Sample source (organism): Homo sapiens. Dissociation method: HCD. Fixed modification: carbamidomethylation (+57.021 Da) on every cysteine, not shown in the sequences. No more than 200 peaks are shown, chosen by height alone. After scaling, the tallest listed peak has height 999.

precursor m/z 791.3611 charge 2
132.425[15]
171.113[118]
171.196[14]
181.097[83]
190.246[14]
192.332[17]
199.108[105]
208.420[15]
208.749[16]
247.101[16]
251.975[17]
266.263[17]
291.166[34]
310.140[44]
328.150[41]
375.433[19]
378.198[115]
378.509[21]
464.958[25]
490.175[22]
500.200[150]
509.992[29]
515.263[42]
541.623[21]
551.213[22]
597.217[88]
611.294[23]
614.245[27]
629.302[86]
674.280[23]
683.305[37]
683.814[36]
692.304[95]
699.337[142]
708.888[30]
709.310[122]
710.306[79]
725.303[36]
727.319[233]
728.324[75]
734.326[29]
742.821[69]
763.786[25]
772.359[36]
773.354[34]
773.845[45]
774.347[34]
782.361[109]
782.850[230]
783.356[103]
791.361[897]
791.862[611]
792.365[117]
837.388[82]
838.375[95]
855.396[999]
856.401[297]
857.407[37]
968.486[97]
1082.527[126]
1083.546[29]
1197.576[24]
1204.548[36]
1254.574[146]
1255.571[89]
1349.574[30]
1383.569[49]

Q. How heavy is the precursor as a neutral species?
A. Multiplying (m/z − 1.00728) by 2 gives a neutral mass of 1580.708 Da.

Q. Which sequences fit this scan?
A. PTEGDNLPENHSGSK
Chance of being right: 99%

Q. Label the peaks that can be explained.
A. 291.166: y(3) | 378.198: y(4) | 515.263: y(5) | 629.302: y(6) | 855.396: y(8) | 968.486: y(9) | 1082.527: y(10) | 1254.574: y(12) | 692.304: y(13)^2 | 199.108: b(2) | 328.150: b(3) | 500.200: b(5) | 614.245: b(6) | 727.319: b(7) | 611.294: y(6)-18 | 837.388: y(8)-18 | 838.375: y(8)-17 | 683.305: y(13)-18^2 | 734.326: y(14)-17^2 | 181.097: b(2)-18 | 310.140: b(3)-18 | 597.217: b(6)-17 | 709.310: b(7)-18 | 171.113: a(2) | 782.361: parent-18^2 | 782.850: parent-17^2 | 791.361: parent^2 | 728.324: b(7) iso1 | 783.356: parent-17^2 iso1 | 791.862: parent^2 iso1 | 792.365: parent^2 iso2 | 856.401: y(8) iso1 | 857.407: y(8) iso2 | 1255.571: y(12) iso1

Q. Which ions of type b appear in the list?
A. b2, b3, b5, b6 and b7.

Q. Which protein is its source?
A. Alsin (ALS2, Q96Q42), residues 643 to 657.

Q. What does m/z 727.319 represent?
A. m/z 727.319: b(7), the first 7 residues (PTEGDNL), charge 1+.

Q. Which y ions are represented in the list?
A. y3, y4, y5, y6, y8, y9, y10, y12 and y13.